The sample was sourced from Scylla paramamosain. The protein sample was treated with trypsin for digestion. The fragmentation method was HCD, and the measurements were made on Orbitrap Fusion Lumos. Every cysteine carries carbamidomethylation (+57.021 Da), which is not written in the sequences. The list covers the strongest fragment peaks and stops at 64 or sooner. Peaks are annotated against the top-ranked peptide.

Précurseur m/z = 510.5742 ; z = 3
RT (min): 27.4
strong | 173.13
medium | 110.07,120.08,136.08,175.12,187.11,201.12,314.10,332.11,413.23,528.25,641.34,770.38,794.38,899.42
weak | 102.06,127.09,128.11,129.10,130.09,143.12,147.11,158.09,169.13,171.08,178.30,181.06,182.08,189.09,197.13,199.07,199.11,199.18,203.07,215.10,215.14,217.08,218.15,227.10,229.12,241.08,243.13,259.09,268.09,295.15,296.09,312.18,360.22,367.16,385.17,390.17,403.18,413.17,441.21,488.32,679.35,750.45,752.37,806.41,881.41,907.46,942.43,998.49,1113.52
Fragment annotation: 175.12 -> y1; 312.18 -> y2; 413.23 -> y3; 528.25 -> y4; 641.34 -> y5; 770.38 -> y6; 899.42 -> y7; 998.49 -> y8; 1113.52 -> y9; 201.12 -> b2; 158.09 -> y1-NH3; 295.15 -> y2-NH3; 752.37 -> y6-H2O; 881.41 -> y7-H2O; 441.21 -> y7-H2O²⁺; 173.13 -> a2; 187.11 -> internal-DV-CO; 189.09 -> internal-ES-CO; 199.07 -> internal-ES-H2O; 203.07 -> internal-SD; 215.10 -> internal-DV; 215.14 -> internal-IE-CO; 217.08 -> internal-ES; 229.12 -> internal-VE; 241.08 -> internal-EE-H2O; 243.13 -> internal-IE; 259.09 -> internal-EE; 314.10 -> internal-ESD-H2O; 332.11 -> internal-ESD; 102.06 -> Imm-E; 110.07 -> Imm-H
Possible peptides:
1. SIESDVEEIDTHR (0.99)
Modifications: none
Calculated monoisotopic mass: 1528.7005 Da
Error: +0.2 ppm
Intensity explained: 68%
Bond coverage: 10 of 12
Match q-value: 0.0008
Species: Scylla paramamosain
Observed mass: 1528.701 Da
Specificity: one end was not made by the enzyme
Order not shown by the fragments: S1-I2, E3-S4